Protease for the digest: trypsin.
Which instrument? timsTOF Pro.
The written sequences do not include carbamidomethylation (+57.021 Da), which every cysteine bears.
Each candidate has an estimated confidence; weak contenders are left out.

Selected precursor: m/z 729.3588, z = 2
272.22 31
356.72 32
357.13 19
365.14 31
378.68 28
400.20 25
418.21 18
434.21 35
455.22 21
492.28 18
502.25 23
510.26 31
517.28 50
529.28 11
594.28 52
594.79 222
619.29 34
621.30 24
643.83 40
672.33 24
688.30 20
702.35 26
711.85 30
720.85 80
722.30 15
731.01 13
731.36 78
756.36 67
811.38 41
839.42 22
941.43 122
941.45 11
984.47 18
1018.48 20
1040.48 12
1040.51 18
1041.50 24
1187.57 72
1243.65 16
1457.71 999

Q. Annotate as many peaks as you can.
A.
* 378.68 = y6 2+
* 400.20 = b4-H2O
* 418.21 = b4
* 517.28 = b5
* 594.28 = y10 2+
* 619.29 = y5
* 643.83 = y11 2+
* 672.33 = y12 2+
* 702.35 = b7
* 720.85 = p-NH3 2+
* 756.36 = y6
* 839.42 = b8
* 941.43 = y8
* 1040.51 = y9
* 1187.57 = y10
* 1457.71 = p

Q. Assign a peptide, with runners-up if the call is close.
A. NGVFVGQHGSWNR
Match probability: 99%

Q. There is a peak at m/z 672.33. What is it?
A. For m/z 672.33, the assignment is y12 2+: the last 12 residues (GVFVGQHGSWNR), charge 2+.